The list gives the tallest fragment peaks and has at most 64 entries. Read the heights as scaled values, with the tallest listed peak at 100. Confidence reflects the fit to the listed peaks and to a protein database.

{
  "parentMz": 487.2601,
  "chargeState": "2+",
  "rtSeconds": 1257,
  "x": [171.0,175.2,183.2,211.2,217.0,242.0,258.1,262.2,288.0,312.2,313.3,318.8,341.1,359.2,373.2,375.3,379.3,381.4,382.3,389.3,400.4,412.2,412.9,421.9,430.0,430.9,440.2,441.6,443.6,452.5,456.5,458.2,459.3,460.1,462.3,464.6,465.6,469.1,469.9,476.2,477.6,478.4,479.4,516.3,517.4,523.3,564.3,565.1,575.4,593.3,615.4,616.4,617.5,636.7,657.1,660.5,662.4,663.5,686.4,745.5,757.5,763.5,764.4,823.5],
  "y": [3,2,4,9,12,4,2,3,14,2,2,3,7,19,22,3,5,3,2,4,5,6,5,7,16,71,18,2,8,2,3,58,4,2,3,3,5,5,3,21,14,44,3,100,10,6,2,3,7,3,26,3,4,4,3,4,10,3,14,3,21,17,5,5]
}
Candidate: TDAAVPLMR, confident
Mods: none | Chemical formula: C41H72N12O13S | Calculated mass: 972.5063 Da | Intensity explained: 51% | Bond coverage: 5 of 8 | Source protein: Uncharacterized protein (Tb06.26G9.1150, Q586Y7) | Protein's organism: Trypanosoma brucei | Order not fixed by the main ion series: T1-D2, P6-M8
Ions assigned:
- y1, 175.2
- b2, 217.0
- b3, 288.0
- b4-H2O, 341.1
- b4, 359.2
- b5-H2O, 440.2
- b5, 458.2
- b5+i, 459.3
- p-H2O^2, 478.4
- y4, 516.3
- y4+i, 517.4
- y5, 615.4
- y5+i, 616.4
- y6, 686.4
- y7, 757.5

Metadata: The biological source of the sample is Trypanosoma brucei brucei TREU927. Sample conditions: strain: TREU927; material: affinity-purified mitoribosomal small subunit assembly intermediate. The protease here was trypsin. Spectra were acquired on LTQ Orbitrap Elite. Expect fragment mass errors of up to 0.5 m/z.